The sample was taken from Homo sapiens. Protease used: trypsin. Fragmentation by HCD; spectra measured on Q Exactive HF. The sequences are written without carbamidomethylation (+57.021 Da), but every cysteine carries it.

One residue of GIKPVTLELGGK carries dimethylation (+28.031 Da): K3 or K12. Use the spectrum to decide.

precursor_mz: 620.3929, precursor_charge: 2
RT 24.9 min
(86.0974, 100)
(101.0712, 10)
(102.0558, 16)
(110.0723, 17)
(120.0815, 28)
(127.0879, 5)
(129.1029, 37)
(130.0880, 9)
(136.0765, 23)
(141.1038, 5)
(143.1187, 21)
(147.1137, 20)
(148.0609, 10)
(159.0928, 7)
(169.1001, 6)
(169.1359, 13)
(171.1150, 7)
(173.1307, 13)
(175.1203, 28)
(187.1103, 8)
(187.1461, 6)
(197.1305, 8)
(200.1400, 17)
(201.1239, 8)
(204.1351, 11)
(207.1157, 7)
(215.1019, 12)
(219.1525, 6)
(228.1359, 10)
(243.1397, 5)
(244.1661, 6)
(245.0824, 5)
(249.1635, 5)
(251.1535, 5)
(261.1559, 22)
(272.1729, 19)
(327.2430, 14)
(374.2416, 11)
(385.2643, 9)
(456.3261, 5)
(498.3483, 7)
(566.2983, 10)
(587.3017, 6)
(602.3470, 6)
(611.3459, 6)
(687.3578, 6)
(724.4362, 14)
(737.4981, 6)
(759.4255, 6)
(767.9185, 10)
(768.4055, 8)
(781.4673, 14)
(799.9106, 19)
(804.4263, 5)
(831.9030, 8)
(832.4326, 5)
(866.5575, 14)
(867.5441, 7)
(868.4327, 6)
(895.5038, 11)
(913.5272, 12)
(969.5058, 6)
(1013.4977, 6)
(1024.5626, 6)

K3 accounts for y1 at 147.1137, y3 at 261.1559 and b3 at 327.2430, which K12 cannot do. site: K3 | peptide: GIK(+28.03)PVTLELGGK.

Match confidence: high
Assignments:
imm(L/I) 86.0974
imm(E) 102.0558
y1-H2O 129.1029
y1-NH3 130.0880
a2 143.1187
y1 147.1137
b2 171.1150
y2-NH3 187.1103
y2 204.1351
internal-LGG 228.1359
y3 261.1559
b3 327.2430
y4 374.2416
b7 737.4981
y9 913.5272